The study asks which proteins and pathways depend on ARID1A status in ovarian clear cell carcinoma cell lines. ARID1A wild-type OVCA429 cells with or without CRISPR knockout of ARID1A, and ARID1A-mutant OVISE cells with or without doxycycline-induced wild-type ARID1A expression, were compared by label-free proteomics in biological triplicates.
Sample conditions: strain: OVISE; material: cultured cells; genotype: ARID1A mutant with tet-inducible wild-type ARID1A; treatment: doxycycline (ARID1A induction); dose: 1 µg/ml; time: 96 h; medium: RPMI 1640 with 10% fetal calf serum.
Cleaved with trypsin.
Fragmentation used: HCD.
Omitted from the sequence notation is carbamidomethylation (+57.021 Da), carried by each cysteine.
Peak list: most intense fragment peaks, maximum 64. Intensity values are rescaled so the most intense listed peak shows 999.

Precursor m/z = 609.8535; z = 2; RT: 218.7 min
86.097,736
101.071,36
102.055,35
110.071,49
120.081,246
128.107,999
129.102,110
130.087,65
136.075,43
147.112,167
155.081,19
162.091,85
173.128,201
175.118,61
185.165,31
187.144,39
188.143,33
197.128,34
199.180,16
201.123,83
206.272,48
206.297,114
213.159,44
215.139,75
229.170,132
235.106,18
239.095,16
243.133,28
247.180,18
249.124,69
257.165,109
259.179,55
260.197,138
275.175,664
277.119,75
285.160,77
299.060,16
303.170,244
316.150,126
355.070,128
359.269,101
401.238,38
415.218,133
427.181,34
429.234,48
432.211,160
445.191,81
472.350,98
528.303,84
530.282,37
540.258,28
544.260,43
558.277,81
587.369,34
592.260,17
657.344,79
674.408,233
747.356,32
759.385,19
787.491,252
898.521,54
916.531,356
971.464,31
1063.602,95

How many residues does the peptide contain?
Number of residues: 10.

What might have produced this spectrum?
[+42.0106]-LFEISDIVIK [0.99]

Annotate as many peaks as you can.
| m/z | ion |
|---|---|
| 147.11 | y1 |
| 260.20 | y2 |
| 359.27 | y3 |
| 472.35 | y4 |
| 587.37 | y5 |
| 674.41 | y6 |
| 787.49 | y7 |
| 916.53 | y8 |
| 1063.60 | y9 |
| 303.17 | b2 |
| 432.21 | b3 |
| 747.36 | b6 |
| 129.10 | y1-H2O |
| 130.09 | y1-NH3 |
| 898.52 | y8-H2O |
| 285.16 | b2-H2O |
| 128.11 | a1 |
| 275.18 | a2 |
| 173.13 | int. IS-CO |
| 185.17 | int. IV-CO |
| 201.12 | int. IS |
| 213.16 | int. IV |
| 215.14 | int. EI-CO |
| 243.13 | int. EI |
| 249.12 | int. FE-CO |
| 277.12 | int. FE |
| 316.15 | int. ISD |
| 415.22 | int. SDIV |
| 429.23 | int. ISDI |
| 445.19 | int. EISD |
| 86.10 | imm L/I |
| 102.06 | imm E |
| 120.08 | imm F |

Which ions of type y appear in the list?
y1, y2, y3, y4, y5, y6, y7, y8 and y9.

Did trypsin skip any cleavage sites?
None.

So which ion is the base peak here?
m/z: 128.107 | Ion: a1 | Description: the first residue (L), charge 1+, minus CO

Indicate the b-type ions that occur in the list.
b2, b3 and b6.